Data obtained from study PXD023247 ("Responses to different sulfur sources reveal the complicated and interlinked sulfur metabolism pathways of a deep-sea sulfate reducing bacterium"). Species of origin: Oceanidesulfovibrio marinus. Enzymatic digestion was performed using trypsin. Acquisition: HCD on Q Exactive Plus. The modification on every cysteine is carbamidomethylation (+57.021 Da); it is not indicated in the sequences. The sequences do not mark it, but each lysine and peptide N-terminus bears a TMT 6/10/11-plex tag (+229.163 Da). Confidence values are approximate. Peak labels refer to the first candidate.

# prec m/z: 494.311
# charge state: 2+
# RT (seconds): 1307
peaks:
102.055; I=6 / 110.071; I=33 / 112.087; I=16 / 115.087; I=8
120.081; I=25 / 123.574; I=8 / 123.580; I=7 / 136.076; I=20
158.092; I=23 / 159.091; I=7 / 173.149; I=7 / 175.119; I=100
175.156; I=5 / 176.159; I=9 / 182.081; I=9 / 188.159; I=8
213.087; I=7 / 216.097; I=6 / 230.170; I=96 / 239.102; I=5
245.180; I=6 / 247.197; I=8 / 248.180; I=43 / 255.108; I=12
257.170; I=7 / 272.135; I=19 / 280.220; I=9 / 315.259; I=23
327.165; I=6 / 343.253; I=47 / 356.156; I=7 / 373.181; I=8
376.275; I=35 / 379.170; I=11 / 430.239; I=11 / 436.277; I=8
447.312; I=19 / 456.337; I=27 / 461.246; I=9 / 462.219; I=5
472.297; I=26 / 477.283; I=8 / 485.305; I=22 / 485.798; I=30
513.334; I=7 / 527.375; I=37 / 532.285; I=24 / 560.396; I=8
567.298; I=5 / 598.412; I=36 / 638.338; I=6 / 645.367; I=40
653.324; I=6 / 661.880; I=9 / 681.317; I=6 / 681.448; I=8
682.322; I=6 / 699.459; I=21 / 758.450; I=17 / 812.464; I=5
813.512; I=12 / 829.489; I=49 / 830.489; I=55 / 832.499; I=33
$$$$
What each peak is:
112.087 → immonium R-NH3
158.092 → y1-NH3
175.119 → y1
216.097 → int. TN
230.170 → cleaved tag
272.135 → y2-NH3
315.259 → a1
343.253 → b1
373.181 → y3-NH3
456.337 → b2
461.246 → y4
485.305 → precursor-H2O++
485.798 → precursor-NH3++
527.375 → b3
532.285 → y5
598.412 → b4
645.367 → y6
681.448 → b5-H2O
699.459 → b5
Candidates: {"LIAATNR": 0.35, "IIAATNR": 0.35, "ILAATNR": 0.25}
These differ only by I and L, which have the same mass.
Measured neutral mass: 986.607 Da